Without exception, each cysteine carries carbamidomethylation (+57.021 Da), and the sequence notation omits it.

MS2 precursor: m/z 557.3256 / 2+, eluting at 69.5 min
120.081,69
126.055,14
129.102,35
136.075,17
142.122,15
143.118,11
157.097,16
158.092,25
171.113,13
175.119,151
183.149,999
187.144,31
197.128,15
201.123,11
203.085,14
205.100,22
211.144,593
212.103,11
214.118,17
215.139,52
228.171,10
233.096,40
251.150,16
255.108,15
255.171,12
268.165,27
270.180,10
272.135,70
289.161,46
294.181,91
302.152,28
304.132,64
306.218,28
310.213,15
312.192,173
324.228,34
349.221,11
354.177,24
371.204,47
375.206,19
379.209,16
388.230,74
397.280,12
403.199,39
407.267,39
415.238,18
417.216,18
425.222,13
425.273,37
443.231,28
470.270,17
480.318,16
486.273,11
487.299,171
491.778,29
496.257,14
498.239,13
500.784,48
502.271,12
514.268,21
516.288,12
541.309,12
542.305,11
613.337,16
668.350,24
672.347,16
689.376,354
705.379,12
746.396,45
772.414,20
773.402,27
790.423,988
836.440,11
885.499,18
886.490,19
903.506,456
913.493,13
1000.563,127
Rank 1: LPITMAVVNR
Probability: 0.99
Modifications: none
Chemical formula: C49H88N14O13S
Mass error: -0.9 ppm
Matched intensity: 90%
Cleavages seen: 8 of 9
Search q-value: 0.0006
What each peak is:
internal AV-28 143.118
y1-17 158.092
internal AV 171.113
y1 175.119
a2 183.149
internal IT-28 187.144
internal IT-18 197.128
internal MA 203.085
internal TM-28 205.100
b2 211.144
internal VN 214.118
internal IT 215.139
internal TM 233.096
internal AVV 270.180
y2-17 272.135
y2 289.161
internal PIT-18 294.181
internal MAV 302.152
internal TMA 304.132
b3-18 306.218
internal PIT 312.192
b3 324.228
y3-17 371.204
y3 388.230
a4 397.280
internal TMAV 403.199
b4-18 407.267
internal ITMA 417.216
b4 425.273
internal PITM 443.231
y4-17 470.270
y4 487.299
y9-18^2+ 491.778
y9^2+ 500.784
internal PITMA 514.268
y5-17 541.309
internal PITMAV 613.337
y6-17 672.347
y6 689.376
y7-18 772.414
y7-17 773.402
y7 790.423
y8-18 885.499
y8 903.506
y9 1000.563

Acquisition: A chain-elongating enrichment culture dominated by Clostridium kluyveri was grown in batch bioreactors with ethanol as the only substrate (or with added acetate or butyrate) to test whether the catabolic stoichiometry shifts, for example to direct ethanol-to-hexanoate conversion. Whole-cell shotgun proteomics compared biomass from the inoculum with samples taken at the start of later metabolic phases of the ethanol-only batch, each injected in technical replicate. Sample details: organism: Clostridium kluyveri-dominated enrichment culture; material: cell pellet; medium: mineral medium. Proteolysis was carried out with trypsin. Instrument and fragmentation method: Q Exactive, HCD.